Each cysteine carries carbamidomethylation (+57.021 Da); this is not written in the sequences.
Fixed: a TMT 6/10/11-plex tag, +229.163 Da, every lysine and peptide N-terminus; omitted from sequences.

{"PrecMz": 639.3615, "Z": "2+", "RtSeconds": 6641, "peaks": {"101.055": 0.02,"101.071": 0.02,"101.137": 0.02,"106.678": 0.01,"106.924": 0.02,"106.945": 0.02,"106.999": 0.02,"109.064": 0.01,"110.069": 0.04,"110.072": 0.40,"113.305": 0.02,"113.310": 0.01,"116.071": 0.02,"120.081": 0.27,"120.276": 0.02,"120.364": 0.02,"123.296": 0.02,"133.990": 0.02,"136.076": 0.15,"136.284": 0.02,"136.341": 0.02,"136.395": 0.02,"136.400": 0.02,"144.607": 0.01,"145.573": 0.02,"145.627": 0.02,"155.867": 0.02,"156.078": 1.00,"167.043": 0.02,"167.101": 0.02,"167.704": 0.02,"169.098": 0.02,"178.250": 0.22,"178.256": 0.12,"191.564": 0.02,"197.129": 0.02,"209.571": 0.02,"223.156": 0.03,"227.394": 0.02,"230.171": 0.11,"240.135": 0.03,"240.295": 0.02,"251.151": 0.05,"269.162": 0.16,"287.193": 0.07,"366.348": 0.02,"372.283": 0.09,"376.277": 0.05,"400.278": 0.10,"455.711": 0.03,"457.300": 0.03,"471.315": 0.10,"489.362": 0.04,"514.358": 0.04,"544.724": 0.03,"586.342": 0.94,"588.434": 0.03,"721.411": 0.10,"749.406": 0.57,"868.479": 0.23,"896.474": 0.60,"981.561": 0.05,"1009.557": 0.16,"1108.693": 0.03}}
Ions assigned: 156.078 (y1); 586.342 (b4); 896.474 (b6); 749.406 (b5); 110.072 (immonium H); 120.081 (immonium F); 868.479 (a6); 1009.557 (b7); 269.162 (y2); 136.076 (immonium Y); 230.171 (intact tag); 721.411 (a5); 400.278 (b2); 471.315 (b3); 372.283 (a2); 287.193 (b1); 981.561 (a7); 251.151 (y2-H2O)
Peptide: GIADYFLLH
How sure: 99%
Chemical formula: C59[13C]4H93N12[15N]O15; Theoretical neutral mass: 1276.7019 Da; Error: +5.1 ppm; Bonds covered: 8 of 8; Measured neutral mass: 1276.708 Da; Order taken from the database: none

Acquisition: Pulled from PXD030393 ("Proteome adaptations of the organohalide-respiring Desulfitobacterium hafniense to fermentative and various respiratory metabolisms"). Material from Desulfitobacterium hafniense DCB-2 was analysed. Sample details: strain: DCB-2; material: cells; extract: OFF-Gel peptide fraction; fraction: 05. Digest: trypsin. Fragmentation was carried out by HCD, with Orbitrap Fusion Lumos as the instrument.